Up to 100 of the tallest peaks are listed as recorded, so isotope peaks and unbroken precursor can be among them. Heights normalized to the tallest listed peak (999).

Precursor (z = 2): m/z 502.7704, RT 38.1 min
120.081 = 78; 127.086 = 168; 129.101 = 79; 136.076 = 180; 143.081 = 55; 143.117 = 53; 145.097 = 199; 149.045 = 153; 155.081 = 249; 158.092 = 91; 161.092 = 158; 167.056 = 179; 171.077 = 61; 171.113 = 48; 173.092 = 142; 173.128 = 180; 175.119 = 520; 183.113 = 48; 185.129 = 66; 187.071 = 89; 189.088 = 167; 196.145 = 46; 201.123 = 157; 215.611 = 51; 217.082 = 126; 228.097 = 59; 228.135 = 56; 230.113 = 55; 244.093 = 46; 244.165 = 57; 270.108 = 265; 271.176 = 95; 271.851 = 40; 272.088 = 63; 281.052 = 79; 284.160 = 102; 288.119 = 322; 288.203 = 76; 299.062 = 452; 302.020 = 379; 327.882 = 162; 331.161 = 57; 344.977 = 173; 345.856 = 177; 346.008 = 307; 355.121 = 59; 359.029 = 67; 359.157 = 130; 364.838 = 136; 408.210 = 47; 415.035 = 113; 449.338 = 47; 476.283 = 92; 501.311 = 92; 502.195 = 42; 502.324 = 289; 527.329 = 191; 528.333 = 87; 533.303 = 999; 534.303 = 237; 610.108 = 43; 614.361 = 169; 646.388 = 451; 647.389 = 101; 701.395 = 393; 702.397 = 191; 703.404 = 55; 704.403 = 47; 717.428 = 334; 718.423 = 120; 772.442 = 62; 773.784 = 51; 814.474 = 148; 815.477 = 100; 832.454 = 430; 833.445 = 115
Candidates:
1. ATDALGSTLR: confident, 99%
Calculated monoisotopic mass: 1003.5298 Da
Precursor mass error: -3.6 ppm
Bonds covered: 7 of 9
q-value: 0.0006
Protein match: Sperm-associated antigen 17 (PTSG_11953, F2U415)
Taxon: Salpingoeca rosetta
Observed mass: 1003.526 Da
Order not shown by the fragments: A1-T2, S7-T8
Labelled peaks:
175.119,y(1)
288.203,y(2)
476.283,y(4)
533.303,y(5)
646.388,y(6)
717.428,y(7)
832.454,y(8)
173.092,b(2)
288.119,b(3)
359.157,b(4)
158.092,y(1)-NH3
271.176,y(2)-NH3
155.081,b(2)-H2O
270.108,b(3)-H2O
145.097,a(2)
331.161,a(4)
143.117,internal LG-CO
171.113,internal LG
185.129,internal AL
187.071,internal DA
217.082,internal TD
534.303,y(5) isotope
647.389,y(6) isotope
Likely interfering peptide: TSLSSPAAIR/2 at m/z 501.78, with b(2) 189.088, y(5) 527.329, y(6) 614.361, y(7) 701.395, y(8) 814.474

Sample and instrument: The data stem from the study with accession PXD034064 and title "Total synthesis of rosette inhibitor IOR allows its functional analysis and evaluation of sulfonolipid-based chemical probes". Peptides were produced with trypsin as the protease.